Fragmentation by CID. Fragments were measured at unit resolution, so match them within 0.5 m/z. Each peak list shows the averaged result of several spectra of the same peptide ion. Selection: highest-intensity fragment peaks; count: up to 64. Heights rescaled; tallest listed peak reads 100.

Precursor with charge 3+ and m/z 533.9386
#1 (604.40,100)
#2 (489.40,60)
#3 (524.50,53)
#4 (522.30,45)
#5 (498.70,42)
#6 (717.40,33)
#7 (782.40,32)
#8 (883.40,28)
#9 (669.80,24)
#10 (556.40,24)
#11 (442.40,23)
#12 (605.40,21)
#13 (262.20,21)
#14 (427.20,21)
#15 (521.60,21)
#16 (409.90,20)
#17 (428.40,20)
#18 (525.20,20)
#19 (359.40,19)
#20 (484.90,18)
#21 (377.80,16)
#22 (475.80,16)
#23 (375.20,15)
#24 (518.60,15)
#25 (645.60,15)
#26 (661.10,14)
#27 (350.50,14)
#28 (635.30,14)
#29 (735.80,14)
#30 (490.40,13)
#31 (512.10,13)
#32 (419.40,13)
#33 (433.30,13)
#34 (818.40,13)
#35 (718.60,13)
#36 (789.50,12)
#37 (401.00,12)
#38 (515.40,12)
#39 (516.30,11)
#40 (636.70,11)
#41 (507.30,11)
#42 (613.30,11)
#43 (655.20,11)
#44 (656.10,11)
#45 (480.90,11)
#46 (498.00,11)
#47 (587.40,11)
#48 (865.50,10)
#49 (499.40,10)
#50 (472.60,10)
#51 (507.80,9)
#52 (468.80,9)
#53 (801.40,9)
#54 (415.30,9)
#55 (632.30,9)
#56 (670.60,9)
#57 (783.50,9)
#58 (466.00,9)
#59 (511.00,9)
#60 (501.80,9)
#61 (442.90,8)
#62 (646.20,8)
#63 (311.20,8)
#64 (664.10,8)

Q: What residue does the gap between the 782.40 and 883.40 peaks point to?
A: That is a gap of 101.00, so it matches threonine (T) (residue mass 101.05).

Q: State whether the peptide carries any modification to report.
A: No, nothing to report.

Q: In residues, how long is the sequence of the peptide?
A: Length: 13 residues.

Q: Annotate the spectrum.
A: 262.20 = y2 +SR, 375.20 = y3 +L, 489.40 = y4 +N, 604.40 = y5 +D, 717.40 = y6 +L, 359.40 = y6²⁺, 818.40 = y7 +T, 409.90 = y7²⁺, 645.60 = y11²⁺, 311.20 = b2 +YF, 782.40 = b6, 883.40 = b7 +T, 442.40 = b7²⁺, 498.70 = b8²⁺ +L, 556.40 = b9²⁺ +D, 613.30 = b10²⁺ +N, 669.80 = b11²⁺ +L, 490.40 = y4 M+1, 605.40 = y5 M+1, 718.60 = y6 M+1, 783.50 = b6 M+1

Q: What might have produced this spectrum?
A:
1) YFKDDITLDNLSR, probability 0.99

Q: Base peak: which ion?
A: The ion at m/z 604.40 is y5, corresponding to the last 5 residues (DNLSR), charge 1+.

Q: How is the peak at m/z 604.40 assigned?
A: m/z 604.40 represents y5, namely the last 5 residues (DNLSR), charge 1+.

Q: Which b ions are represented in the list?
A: b2, b6, b7, b8, b9, b10 and b11.

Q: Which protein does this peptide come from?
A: LETM1 domain-containing protein mdm28, mitochondrial (mdm28, O13920), residues 263 to 275.